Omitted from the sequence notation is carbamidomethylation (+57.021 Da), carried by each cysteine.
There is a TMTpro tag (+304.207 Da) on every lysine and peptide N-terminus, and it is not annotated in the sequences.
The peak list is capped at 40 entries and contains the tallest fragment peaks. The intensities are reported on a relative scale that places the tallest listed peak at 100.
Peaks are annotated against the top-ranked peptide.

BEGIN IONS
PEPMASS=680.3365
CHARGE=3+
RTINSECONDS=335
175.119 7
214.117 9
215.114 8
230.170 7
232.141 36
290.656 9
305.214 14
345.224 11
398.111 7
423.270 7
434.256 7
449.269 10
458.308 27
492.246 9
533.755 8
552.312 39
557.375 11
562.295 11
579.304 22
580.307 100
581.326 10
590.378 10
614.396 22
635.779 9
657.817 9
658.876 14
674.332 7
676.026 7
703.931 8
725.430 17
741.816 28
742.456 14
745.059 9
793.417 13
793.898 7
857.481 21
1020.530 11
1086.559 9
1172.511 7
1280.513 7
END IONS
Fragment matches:
- y1 +R, 175.119
- y2 +G, 232.141
- y3 +L, 345.224
- y4 +L, 458.308
- y5 +V, 557.375
- y6 +G, 614.396
- y7 +Q, 742.456
- y8 +D, 857.481
- y10 +ND, 1086.559
- b2 +SG, 449.269
- b3 +M, 580.307
- b5 +VN, 793.417
- y2-NH3, 215.114
- y7-NH3, 725.430
- b3-H2O, 562.295
- b9-NH3, 1280.513
- a3, 552.312
- prec-H2O^3, 674.332
- int. VN, 214.117
- cleaved tag, 305.214
Top hit: SGMVNCNDDQGVLLGR
Conf.: secure
PTMs: only the fixed ones
Chemical formula: C76[13C]7H140N24[15N]2O29S2
Monoisotopic mass: 2037.9896 Da
Error: -1.0 ppm
Explained intensity: 66%
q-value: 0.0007
Taxon: Homo sapiens
Cleavage: one end was not made by the enzyme
Residues whose order the peaks leave open: S1-G2, V4-N5, N7-D8

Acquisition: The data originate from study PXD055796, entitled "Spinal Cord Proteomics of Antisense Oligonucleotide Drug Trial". The sample originates from Homo sapiens. The proteins were cleaved with trypsin. Tandem mass spectra were obtained on Orbitrap Astral by means of HCD fragmentation.